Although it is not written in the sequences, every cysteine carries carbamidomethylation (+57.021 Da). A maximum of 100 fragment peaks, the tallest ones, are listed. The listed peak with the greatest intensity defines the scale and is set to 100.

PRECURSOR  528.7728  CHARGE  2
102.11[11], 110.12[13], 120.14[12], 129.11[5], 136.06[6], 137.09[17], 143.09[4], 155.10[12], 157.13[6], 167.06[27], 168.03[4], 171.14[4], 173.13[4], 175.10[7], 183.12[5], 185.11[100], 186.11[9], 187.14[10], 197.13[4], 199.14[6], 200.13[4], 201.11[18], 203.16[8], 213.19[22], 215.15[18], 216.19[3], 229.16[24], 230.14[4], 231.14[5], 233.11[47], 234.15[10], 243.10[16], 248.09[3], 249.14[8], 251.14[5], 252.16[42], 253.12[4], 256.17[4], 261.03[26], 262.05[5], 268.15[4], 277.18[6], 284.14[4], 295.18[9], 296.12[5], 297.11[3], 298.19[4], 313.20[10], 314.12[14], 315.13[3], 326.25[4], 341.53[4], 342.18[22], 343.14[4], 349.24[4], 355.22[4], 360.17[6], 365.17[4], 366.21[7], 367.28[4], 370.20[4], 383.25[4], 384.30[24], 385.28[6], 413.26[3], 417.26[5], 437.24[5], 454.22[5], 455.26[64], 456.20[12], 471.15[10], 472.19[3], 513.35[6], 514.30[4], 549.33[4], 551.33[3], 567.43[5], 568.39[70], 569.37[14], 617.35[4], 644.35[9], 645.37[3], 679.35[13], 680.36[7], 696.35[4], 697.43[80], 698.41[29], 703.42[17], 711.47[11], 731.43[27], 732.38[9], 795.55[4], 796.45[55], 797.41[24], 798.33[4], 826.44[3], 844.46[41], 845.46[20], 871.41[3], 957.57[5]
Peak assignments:
a1: 102.11
y1-H2O: 167.06
y1: 185.11
a2: 233.11
b2-H2O: 243.10
b2: 261.03
y2-H2O: 295.18
y2: 313.20
b3-H2O: 342.18
b3: 360.17
y3-H2O: 366.21
y3: 384.30
y3 M+1: 385.28
y4: 455.26
y4 M+1: 456.20
b4-H2O: 471.15
b4-H2O M+1: 472.19
y5-NH3: 551.33
y5: 568.39
y5 M+1: 569.37
y6-H2O: 679.35
y6: 697.43
y6 M+1: 698.41
y7: 796.45
y7 M+1: 797.41
a8: 844.46
Candidate: EMVELAAQR[+10.0083] (99%)
Modifications: a heavy SILAC label on R9; Calculated mass: 1055.5309 Da; Error: +0.1 ppm; Explained intensity: 57%; Bonds covered: 7 of 8; Source protein: Cleavage and polyadenylation specificity factor subunit 3 (CPSF3, Q9UKF6); Measured neutral mass: 1055.531 Da; Order not shown by the fragments: E1-M2

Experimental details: The specimen is from Homo sapiens. Source instrument: Orbitrap Fusion. MS2 resolution: low (0.5 m/z tolerance).